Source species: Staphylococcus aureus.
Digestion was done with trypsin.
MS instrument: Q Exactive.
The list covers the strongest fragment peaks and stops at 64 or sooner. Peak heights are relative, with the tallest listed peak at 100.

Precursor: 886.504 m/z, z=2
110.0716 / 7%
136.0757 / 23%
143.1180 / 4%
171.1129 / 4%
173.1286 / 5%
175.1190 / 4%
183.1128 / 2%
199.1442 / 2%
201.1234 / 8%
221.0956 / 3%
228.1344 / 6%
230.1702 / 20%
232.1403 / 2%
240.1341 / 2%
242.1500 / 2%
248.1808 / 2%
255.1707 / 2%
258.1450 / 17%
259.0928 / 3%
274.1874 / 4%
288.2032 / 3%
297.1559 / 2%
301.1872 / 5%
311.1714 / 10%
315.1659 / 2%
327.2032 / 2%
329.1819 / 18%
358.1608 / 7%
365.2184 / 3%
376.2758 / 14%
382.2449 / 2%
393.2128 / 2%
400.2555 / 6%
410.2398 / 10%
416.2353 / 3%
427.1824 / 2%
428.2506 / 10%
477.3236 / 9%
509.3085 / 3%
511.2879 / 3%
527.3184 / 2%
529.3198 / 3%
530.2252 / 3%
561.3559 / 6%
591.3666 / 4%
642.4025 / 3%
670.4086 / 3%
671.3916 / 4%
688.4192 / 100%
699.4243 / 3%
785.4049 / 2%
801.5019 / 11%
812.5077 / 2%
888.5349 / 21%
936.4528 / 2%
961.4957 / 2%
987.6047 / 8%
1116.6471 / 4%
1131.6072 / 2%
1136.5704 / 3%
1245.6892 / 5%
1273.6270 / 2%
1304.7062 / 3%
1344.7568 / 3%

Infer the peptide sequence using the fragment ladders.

Neutral precursor mass: 1770.993 Da, from m/z 886.504 at charge 2+.

Start at 19.018 (water plus a proton) and follow the y series from the C-terminus:
y1 376.2758: +357.2580 = K(+229.16)
y2 477.3236: +101.0478 = T
y3 591.3666: +114.0430 = N
y4 688.4192: +97.0526 = P
y5 801.5019: +113.0827 = L/I
y6 888.5349: +87.0330 = S
y7 987.6047: +99.0698 = V
y8 1116.6471: +129.0424 = E
y9 1245.6892: +129.0421 = E
y10 1344.7568: +99.0676 = V
From the last y ion to the whole peptide (MH+): 427.24 = a gap, left open

The b series is read from the N-terminus and starts from a proton (1.007):
b2 201.1234: +200.1161 = tentatively L/I + S, or T + V, order unknown
b3 258.1450: +57.0216 = G
b4 329.1819: +71.0369 = A
b5 428.2506: +99.0687 = V
b6 527.3184: +99.0678 = V
b8 785.4049: +258.0865 = perhaps E + E

Together the steps give {200.1161}GAVVEEVSLPNTK(tmt), with each open stretch written as its mass. Mass does not tell L from I, so L stands for either.

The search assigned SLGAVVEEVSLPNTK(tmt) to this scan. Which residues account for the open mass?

Gap 200.1161 -> SL (200.116)
The whole peptide comes to 1770.993 Da, against 1770.993 measured.

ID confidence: very strong, 99%
Fragment assignments: internal LG-CO (143.1180); internal LG (171.1129); a2 (173.1286); b2-H2O (183.1128); internal VV (199.1442); b2 (201.1234); internal GAV (228.1344); whole tag (230.1702); b3-H2O (240.1341); internal LGA (242.1500); b3 (258.1450); internal EE (259.0928); a4 (301.1872); b4-H2O (311.1714); internal GAVV (327.2032); b4 (329.1819); internal VEE (358.1608); y1 (376.2758); a5 (400.2555); b5-H2O (410.2398); b5 (428.2506); y2 (477.3236); b6-H2O (509.3085); b6 (527.3184); y3 (591.3666); y4-H2O (670.4086); y4-NH3 (671.3916); y4 (688.4192); b8 (785.4049); y5 (801.5019); y6 (888.5349); y7 (987.6047); y8 (1116.6471); y9 (1245.6892); y10 (1344.7568)